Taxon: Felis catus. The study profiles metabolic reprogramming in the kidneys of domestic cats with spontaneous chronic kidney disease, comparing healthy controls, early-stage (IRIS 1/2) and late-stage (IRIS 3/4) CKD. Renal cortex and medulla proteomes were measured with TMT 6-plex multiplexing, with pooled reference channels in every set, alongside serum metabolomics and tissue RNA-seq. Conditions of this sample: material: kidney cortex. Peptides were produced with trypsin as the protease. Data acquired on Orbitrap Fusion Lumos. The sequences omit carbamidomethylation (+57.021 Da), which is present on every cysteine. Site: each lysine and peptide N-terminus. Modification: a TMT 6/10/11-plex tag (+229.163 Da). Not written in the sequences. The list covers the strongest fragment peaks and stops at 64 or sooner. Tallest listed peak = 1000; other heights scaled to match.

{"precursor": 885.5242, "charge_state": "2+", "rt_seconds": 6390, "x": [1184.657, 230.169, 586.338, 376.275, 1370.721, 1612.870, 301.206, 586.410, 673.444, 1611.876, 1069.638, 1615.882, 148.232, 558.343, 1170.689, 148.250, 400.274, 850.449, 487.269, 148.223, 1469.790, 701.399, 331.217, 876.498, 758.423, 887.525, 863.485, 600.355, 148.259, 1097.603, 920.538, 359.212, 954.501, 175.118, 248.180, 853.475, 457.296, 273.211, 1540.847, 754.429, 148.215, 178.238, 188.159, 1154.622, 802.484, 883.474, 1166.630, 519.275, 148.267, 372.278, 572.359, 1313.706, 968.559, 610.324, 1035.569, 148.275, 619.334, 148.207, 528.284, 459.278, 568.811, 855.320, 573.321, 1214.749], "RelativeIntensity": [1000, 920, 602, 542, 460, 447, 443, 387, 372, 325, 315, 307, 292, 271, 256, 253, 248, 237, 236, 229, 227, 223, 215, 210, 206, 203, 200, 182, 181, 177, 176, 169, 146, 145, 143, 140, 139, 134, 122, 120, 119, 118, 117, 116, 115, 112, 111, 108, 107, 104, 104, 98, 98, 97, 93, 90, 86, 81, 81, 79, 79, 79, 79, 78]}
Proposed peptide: EQITGPLESPIK [99%]
Modified residues: only the fixed ones; Error: -0.1 ppm; Share of listed intensity explained: 34%; Organism: Felis catus; Measured neutral mass: 1769.034 Da; Order not fixed by the main ion series: P6-L7, P10-I11
Fragment annotation: 230.169 cleaved tag, 331.217 a1, 359.212 b1, 376.275 y1, 459.278 a2, 487.269 b2, 572.359 a3, 586.410 y3, 600.355 b3, 673.444 y4, 701.399 b4, 758.423 b5, 802.484 y5, 968.559 b7, 1069.638 y8, 1097.603 b8, 1166.630 b9-H2O, 1170.689 y9